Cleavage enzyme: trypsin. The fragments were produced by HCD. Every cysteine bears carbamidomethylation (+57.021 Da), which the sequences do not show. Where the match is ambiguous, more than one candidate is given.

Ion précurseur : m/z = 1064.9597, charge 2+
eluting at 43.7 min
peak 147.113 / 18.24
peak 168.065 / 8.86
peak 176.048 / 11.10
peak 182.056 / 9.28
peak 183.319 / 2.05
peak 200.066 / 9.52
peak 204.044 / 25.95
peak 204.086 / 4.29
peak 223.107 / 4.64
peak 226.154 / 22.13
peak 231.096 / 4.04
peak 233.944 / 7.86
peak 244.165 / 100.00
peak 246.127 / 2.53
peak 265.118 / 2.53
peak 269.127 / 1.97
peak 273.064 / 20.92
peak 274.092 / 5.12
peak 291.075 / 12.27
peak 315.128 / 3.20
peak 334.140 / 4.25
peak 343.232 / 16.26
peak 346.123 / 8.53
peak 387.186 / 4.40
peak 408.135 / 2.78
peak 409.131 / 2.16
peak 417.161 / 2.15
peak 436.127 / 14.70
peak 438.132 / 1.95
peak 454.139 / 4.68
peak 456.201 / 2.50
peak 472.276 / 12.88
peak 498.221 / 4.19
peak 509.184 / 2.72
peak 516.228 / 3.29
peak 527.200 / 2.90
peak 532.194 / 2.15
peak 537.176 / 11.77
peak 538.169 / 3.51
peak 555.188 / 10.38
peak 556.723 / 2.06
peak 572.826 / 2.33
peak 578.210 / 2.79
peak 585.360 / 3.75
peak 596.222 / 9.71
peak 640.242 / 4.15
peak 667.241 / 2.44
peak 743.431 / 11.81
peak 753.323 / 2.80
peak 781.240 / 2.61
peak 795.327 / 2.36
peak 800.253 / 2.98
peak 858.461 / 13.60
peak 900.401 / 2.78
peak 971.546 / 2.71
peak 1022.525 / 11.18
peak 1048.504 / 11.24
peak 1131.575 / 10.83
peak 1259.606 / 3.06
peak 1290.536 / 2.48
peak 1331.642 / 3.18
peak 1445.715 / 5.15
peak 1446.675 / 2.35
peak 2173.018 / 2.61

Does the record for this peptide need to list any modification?
Yes, record carbamylation on the N-terminus.

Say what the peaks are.
y1 +K 147.11 | y2 +P 244.17 | y3 +V 343.23 | y4 +E 472.28 | y5 +I 585.36 | y7 +GT 743.43 | y8 +D 858.46 | y9 +I 971.55 | y10 +C 1131.58 | y13 +DAQ 1445.72 | b1 +(+43.01)-C 204.04 | b2 +S 291.08 | b3 +Y 454.14 | b4 +T 555.19 | y2-H2O 226.15 | b2-H2O 273.06 | b3-H2O 436.13 | b4-H2O 537.18 | b6-H2O 781.24 | a1 176.05 | TE internal 231.10 | YT internal 265.12 | DAQ internal 315.13 | TED internal 346.12 | IDGT internal 387.19 | TEDA internal 417.16 | YTED internal 509.18

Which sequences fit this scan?
(+43.01)-CSYTEDAQCIDGTIEVPK
Reliability: high
Next best: none found

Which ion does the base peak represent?
That's y2 at m/z 244.165, in other words the last 2 residues (PK), charge 1+.

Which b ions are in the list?
b1, b2, b3 and b4.

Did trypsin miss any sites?
No missed cleavages.